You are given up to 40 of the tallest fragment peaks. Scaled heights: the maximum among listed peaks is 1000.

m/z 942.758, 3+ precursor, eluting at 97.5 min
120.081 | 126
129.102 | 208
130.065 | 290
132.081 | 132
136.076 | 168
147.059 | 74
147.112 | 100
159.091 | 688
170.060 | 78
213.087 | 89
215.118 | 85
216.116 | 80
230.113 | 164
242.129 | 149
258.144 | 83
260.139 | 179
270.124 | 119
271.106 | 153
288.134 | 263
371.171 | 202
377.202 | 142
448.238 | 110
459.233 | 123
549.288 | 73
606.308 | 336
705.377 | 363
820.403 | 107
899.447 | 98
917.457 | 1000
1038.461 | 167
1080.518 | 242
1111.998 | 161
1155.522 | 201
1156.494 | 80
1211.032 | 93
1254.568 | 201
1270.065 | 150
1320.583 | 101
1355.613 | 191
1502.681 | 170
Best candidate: WTTQSFSDNEKFTC(pam)YPDVGTATEK
Estimated confidence: high
Mods: propionamide on C14
Molecular formula: C124H180N30O44S
Intensity explained: 85%
Backbone bonds with an ion: 17 of 23
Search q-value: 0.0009
Source protein: Sucrase-isomaltase, intestinal (Sis, F8VQM5)
Location: 921-944
Taxon: Mus musculus
Residues the ladder does not order: T3-Q4, S7-K11, T22-E23
Explained peaks: 147.112 y(1) | 377.202 y(3) | 448.238 y(4) | 549.288 y(5) | 606.308 y(6) | 705.377 y(7) | 820.403 y(8) | 917.457 y(9) | 459.233 y(9)++ | 1080.518 y(10) | 1254.568 y(11) | 1355.613 y(12) | 1502.681 y(13) | 1038.461 y(18)++ | 1111.998 y(19)++ | 1155.522 y(20)++ | 1270.065 y(22)++ | 1320.583 y(23)++ | 288.134 b(2) | 129.102 y(1)-H2O | 258.144 y(2)-H2O | 899.447 y(9)-H2O | 1211.032 y(21)-NH3++ | 270.124 b(2)-H2O | 371.171 b(3)-H2O | 260.139 a(2) | 213.087 int(PD) | 230.113 int(TQ) | 120.081 imm F | 136.076 imm Y | 159.091 imm W

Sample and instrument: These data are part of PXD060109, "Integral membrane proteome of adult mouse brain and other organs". Species: Mus musculus. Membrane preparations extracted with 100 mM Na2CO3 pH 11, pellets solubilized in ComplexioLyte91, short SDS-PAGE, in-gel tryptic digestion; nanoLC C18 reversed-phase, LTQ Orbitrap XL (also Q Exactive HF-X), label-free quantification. Sample details: genotype: wild type; material: intestine; extract: integral membrane fraction (carbonate-extracted); time: adult. Proteolytic enzyme: trypsin.